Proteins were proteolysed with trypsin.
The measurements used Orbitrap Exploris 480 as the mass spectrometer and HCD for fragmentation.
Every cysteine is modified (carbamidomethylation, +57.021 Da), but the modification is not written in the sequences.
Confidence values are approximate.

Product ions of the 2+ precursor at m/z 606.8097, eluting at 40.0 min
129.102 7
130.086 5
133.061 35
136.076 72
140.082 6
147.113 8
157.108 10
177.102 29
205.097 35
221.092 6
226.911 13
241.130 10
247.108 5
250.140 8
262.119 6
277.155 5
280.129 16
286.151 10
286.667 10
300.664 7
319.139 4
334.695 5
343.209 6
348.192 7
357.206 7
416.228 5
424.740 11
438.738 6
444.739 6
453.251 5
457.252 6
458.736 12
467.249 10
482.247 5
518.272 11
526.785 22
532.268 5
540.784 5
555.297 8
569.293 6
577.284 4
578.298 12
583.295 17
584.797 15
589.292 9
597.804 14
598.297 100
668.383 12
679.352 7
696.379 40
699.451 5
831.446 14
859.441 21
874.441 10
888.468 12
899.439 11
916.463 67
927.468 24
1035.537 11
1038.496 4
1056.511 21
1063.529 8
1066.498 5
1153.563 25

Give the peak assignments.
y2 133.061 | immonium Y 136.076 | internal-GF-CO 177.102 | internal-GF 205.097 | internal-YG 221.092 | y3-H2O 262.119 | internal-LY 277.155 | y3 280.129 | b2 286.151 | b5++ 300.664 | y4-H2O 319.139 | b6++ 357.206 | b7++ 438.738 | b8-NH3++ 458.736 | b8++ 467.249 | b4-NH3 482.247 | b9-NH3++ 532.268 | b9++ 540.784 | b10++ 569.293 | b5-NH3 583.295 | precursor-H2O++ 597.804 | precursor-NH3++ 598.297 | b6-NH3 696.379 | b7-NH3 859.441 | b8-NH3 916.463 | y9 927.468 | y10-H2O 1038.496 | y10 1056.511 | b9-NH3 1063.529

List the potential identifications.
1. RQ[+0.9840]GRTLYGFGG, probability 99%

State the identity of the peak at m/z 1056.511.
m/z 1056.511 is assigned as y10, that is, the last 10 residues (QGRTLYGFGG), charge 1+.

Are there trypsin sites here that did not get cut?
2 found, after R1 and R4.